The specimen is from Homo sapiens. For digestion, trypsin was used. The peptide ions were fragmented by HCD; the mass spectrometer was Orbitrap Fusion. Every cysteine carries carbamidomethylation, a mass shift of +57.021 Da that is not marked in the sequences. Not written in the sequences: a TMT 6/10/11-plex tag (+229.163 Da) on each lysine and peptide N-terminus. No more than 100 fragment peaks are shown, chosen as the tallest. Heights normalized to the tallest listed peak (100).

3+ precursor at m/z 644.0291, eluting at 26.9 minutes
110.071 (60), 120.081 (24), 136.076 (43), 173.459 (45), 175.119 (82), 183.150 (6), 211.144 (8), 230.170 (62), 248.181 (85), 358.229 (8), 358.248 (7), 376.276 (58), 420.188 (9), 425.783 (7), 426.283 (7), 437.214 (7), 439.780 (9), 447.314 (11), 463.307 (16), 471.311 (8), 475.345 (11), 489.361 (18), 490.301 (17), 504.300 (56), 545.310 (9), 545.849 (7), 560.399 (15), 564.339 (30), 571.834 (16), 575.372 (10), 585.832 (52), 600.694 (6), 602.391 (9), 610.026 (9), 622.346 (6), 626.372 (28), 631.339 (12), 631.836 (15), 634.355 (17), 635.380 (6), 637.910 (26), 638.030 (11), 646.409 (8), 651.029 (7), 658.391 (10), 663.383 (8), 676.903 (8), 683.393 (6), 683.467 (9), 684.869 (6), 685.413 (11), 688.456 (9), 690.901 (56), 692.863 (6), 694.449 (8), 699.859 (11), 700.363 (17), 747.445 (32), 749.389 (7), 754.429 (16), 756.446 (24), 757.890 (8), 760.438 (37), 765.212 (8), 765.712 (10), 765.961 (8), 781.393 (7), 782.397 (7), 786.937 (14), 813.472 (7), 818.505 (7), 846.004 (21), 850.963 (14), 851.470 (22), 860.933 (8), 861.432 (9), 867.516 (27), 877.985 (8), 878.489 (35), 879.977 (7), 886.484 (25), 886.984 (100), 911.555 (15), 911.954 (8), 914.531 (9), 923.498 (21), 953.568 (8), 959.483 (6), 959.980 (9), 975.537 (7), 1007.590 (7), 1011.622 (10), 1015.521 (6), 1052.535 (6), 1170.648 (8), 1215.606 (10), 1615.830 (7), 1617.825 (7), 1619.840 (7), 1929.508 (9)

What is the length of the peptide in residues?
11 residues long.

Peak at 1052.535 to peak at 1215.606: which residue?
The difference is 163.071, which corresponds to tyrosine (Y), residue mass 163.063.

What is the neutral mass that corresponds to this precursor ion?
By the relation M = (m/z − 1.00728) × 3, M is 1929.065 Da.

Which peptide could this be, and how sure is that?
QKYEYPLIFDR
Conf.: high, 90%

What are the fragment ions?
120.081 (imm. F), 136.076 (imm. Y), 175.119 (y1), 230.170 (intact tag), 358.229 (b1), 358.248 (b2^2), 420.188 (y3-NH3), 437.214 (y3), 439.780 (b3^2), 504.300 (b4^2), 585.832 (b5^2), 634.355 (b6^2), 638.030 (p-H2O^3), 663.383 (y5), 690.901 (b7^2), 747.445 (b8^2), 760.438 (y6), 786.937 (y10^2), 878.489 (b10^2), 923.498 (y7), 1007.590 (b4), 1052.535 (y8), 1170.648 (b5), 1215.606 (y9)

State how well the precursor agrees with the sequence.
The m/z should be 644.0328 in theory, so the error is -5.7 ppm.

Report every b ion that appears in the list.
b1, b2, b3, b4, b5, b6, b7, b8 and b10.

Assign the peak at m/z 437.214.
m/z 437.214 represents y3, namely the last 3 residues (FDR), charge 1+.

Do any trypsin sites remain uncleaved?
The chain stayed uncut after K2, which makes 1.